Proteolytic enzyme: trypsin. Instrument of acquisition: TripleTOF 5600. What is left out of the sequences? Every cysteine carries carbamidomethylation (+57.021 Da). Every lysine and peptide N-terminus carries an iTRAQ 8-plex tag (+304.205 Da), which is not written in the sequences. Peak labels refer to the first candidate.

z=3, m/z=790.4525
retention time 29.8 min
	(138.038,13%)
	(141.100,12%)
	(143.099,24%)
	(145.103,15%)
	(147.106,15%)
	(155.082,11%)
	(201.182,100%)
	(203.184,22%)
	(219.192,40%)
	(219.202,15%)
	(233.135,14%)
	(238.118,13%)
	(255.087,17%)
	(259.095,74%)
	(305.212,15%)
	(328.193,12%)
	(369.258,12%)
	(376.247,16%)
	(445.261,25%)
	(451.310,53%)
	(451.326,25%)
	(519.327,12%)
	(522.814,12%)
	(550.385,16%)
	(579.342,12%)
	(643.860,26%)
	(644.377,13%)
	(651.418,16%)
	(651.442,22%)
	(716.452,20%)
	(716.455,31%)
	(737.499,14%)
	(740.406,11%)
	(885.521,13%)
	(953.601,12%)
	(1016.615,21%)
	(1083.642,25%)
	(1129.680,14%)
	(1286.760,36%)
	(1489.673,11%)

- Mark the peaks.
  * 1286.760 = b5
* 1083.642 = y7
* 451.326 = y1
* 651.442 = y3
* 1016.615 = a3
* 550.385 = y2
* 305.212 = intact tag
* 737.499 = b1
* 885.521 = y5
* 579.342 = b4^2
* 369.258 = b1^2
* 522.814 = b3^2

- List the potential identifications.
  {"KFCLEPTSFTVK": "confident, 99%"}